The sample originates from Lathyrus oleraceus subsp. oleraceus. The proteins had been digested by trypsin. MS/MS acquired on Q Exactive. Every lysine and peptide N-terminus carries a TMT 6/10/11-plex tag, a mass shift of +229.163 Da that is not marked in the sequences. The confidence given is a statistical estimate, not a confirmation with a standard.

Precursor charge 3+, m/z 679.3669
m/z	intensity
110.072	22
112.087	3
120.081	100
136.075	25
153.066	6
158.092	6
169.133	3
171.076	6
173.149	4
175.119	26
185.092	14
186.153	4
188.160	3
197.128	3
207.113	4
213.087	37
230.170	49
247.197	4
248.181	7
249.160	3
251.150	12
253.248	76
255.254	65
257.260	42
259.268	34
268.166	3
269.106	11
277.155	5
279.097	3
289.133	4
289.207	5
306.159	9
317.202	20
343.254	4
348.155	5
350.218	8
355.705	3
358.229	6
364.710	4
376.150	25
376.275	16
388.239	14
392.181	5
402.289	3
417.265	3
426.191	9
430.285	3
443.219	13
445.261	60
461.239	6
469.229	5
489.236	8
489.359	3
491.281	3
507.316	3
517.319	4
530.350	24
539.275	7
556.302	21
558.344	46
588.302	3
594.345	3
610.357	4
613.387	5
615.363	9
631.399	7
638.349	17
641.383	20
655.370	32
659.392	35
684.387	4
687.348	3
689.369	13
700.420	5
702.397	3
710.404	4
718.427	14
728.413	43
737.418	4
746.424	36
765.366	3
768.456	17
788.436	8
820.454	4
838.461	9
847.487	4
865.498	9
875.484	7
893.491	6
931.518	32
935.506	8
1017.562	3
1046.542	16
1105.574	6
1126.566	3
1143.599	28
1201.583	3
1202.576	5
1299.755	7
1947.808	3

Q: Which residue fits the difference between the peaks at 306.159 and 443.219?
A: They sit 137.060 apart, and that matches histidine (H) (residue mass 137.059).

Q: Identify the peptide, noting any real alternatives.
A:
1) SAGLTSFPDYLVLHMR: 99%

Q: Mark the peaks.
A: immonium H (110.072), immonium R-NH3 (112.087), immonium F (120.081), immonium Y (136.075), y(1)-NH3 (158.092), y(1) (175.119), int. PD-CO (185.092), int. PD (213.087), cleaved tag (230.170), int. YL-CO (249.160), int. LH (251.150), int. HM (269.106), int. YL (277.155), int. DY (279.097), y(2)-NH3 (289.133), a(1) (289.207), y(2) (306.159), b(1) (317.202), int. VLH (350.218), int. PDY (376.150), b(2) (388.239), int. DYL (392.181), a(3) (417.265), y(3)-NH3 (426.191), y(3) (443.219), b(3) (445.261), int. PDYL (489.236), a(4) (530.350), y(4)-NH3 (539.275), y(4) (556.302), b(4) (558.344), int. PDYLV (588.302), a(5) (631.399), y(5)-NH3 (638.349), b(5)-H2O (641.383), y(5) (655.370), b(5) (659.392), a(6) (718.427), b(6)-H2O (728.413), b(6) (746.424), y(6) (768.456), a(7) (865.498), b(7)-H2O (875.484), b(7) (893.491), y(7) (931.518), y(8) (1046.542), b(9) (1105.574), y(9)-NH3 (1126.566), y(9) (1143.599)

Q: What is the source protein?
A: Ubiquitin carboxyl-terminal hydrolase (KIW84_056941, A0A9D5AN76, Pisum sativum), residues 550 to 565.

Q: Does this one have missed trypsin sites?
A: No site was missed.